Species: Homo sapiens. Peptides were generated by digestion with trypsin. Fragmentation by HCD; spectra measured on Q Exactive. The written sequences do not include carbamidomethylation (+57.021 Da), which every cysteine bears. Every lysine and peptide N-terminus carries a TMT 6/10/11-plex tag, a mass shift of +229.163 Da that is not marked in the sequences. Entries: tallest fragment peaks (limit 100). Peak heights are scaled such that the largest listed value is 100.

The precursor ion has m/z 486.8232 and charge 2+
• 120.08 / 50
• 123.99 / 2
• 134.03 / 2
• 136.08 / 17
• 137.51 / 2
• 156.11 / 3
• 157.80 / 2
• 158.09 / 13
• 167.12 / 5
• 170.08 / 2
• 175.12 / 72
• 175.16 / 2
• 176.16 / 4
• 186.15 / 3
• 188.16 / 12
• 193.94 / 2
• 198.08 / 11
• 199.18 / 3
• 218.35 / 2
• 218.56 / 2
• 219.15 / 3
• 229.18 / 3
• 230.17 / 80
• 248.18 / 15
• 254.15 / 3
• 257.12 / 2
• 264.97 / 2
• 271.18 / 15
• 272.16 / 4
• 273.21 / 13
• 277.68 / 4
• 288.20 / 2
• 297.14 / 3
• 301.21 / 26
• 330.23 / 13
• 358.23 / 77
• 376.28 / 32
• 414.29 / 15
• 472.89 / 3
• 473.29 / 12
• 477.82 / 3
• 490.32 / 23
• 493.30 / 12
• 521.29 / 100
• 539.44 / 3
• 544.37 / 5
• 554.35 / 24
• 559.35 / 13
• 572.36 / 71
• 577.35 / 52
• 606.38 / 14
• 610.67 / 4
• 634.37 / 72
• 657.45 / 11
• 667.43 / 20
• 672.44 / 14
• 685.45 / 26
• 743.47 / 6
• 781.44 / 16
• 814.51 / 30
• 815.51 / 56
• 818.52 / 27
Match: ALASLIR (40%); AITGILR (30%); AIASLLR (10%); ALASILR (10%); another sequence or form (10%)
Neutral mass: 971.632 Da
Identified fragments under the best match: 175.12 [y1], 288.20 [y2], 559.35 [y5], 672.44 [y6], 301.21 [b1], 414.29 [b2], 572.36 [b4], 685.45 [b5], 158.09 [y1-17], 271.18 [y2-17], 554.35 [b4-18], 667.43 [b5-18], 273.21 [a1], 544.37 [a4], 657.45 [a5], 477.82 [precursor-18^2], 254.15 [LAS-18 internal], 272.16 [LAS internal], 230.17 [whole tag]